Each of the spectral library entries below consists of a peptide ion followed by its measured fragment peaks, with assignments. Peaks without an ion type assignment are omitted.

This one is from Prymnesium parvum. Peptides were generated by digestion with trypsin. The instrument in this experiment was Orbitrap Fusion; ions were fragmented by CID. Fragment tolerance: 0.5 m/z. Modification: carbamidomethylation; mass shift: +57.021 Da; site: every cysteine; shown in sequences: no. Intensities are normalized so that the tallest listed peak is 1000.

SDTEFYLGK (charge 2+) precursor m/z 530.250
175.09: 28 [a2+]
203.08: 125 [b2+]
204.16: 98 [y2+]
304.14: 38 [b3+]
317.25: 63 [y3+]
415.13: 73 [b4-H2O+]
429.27: 53 [y7++]
433.19: 57 [b4+]
434.18: 12 [b4+ iso1]
480.33: 92 [y4+]
481.29: 30 [y4+ iso1]
521.27: 1000 [prec-H2O++]
562.17: 26 [b5-H2O+]
580.16: 36 [b5+]
581.13: 13 [b5+ iso1]
627.44: 166 [y5+]
628.40: 78 [y5+ iso1]
743.31: 34 [b6+]
744.36: 14 [b6+ iso1]
756.45: 89 [y6+]
757.41: 46 [y6+ iso1]
838.41: 33 [b7-H2O+]
856.41: 80 [b7+]
857.48: 307 [y7+]
858.47: 143 [y7+ iso1]
913.43: 13 [b8+]
Conf.: 0.99

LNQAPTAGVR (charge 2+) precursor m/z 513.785
175.19: 74 [y1+]
211.12: 31 [b2-NH3+]
228.19: 153 [b2+]
243.15: 153 [y5-H2O++]
314.24: 41 [y3-NH3+]
331.22: 83 [y3+]
339.17: 67 [b3-NH3+]
356.19: 186 [b3+]
399.24: 56 [a4+]
400.27: 102 [y8++]
410.21: 148 [b4-NH3+]
427.24: 441 [b4+]
457.24: 119 [y9++]
485.35: 32 [y5-H2O+]
504.73: 698 [prec-H2O++]
600.42: 1000 [y6+]
671.44: 383 [y7+]
696.35: 64 [b7+]
799.52: 320 [y8+]
835.49: 27 [b9-NH3+]
852.49: 54 [b9+]
Conf.: 0.99

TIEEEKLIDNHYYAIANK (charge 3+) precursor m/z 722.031
261.11: 124 [y2+]
332.19: 197 [y3+]
490.34: 334 [y8++]
516.30: 92 [y5+]
547.24: 481 [y9++]
604.80: 265 [y10++]
650.99: 97 [y16+++]
661.31: 99 [y11++ or y6-H2O+]
679.33: 483 [y6+]
713.35: 489 [b6-NH3+]
716.39: 116 [prec-H2O+++]
825.07: 99 [b13++]
842.46: 313 [y7+]
846.39: 102 [y14++]
910.93: 228 [y15++]
917.19: 111 [b15++]
952.44: 99 [b16++]
975.51: 1000 [y16++]
1071.62: 406 [b9+]
1072.61: 103 [b9+ iso1]
1093.55: 106 [y9+]
1208.44: 98 [y10+]
Conf.: 0.99

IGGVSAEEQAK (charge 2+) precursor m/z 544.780
171.15: 47 [b2+]
228.17: 107 [b3+]
299.24: 404 [a4+]
327.19: 214 [b4+]
346.23: 25 [y3+]
396.22: 39 [b5-H2O+]
414.35: 36 [b5+]
467.29: 27 [b6-H2O+]
475.29: 48 [y4+]
485.16: 74 [b6+]
535.76: 118 [prec-H2O++]
604.34: 144 [y5+]
614.32: 32 [b7+]
675.36: 195 [y6+]
743.37: 15 [b8+]
744.36: 21 [y7-H2O+]
762.43: 1000 [y7+]
763.33: 19 [y7+ iso1]
861.44: 28 [y8+]
871.42: 32 [b9+]
918.49: 139 [y9+]
942.43: 43 [b10+]
975.51: 137 [y10+]
Conf.: 0.99